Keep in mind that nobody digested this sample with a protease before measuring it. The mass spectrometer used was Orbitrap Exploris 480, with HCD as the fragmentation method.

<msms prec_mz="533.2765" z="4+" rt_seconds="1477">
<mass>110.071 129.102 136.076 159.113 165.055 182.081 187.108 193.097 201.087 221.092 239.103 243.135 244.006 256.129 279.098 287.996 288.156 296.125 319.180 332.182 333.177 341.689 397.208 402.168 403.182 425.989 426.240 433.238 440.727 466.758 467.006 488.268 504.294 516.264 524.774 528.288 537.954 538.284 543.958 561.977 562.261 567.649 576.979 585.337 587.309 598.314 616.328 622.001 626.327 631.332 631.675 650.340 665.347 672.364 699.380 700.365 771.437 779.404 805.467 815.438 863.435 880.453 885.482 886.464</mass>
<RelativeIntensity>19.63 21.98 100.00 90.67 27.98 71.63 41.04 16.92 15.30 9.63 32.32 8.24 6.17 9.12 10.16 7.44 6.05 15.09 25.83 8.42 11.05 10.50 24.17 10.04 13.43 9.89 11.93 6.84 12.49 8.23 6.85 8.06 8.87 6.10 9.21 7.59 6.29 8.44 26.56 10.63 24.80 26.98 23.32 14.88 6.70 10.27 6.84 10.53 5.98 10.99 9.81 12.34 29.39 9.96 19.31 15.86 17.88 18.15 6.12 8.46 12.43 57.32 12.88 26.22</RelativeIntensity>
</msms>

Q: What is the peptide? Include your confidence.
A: {"GGGRISHQSQDKKIHVYGY": 0.99}

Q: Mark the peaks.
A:
110.07  Imm-H
136.08  Imm-Y
182.08  y1
221.09  y2-H2O
239.10  y2
333.18  b7++
397.21  b8++
402.17  y3
440.73  b9++
504.29  y8++
528.29  b6
543.96  b15+++
562.26  b11++
576.98  b16+++
631.33  b17+++
650.34  b18+++
665.35  b7
815.44  b15++
880.45  b9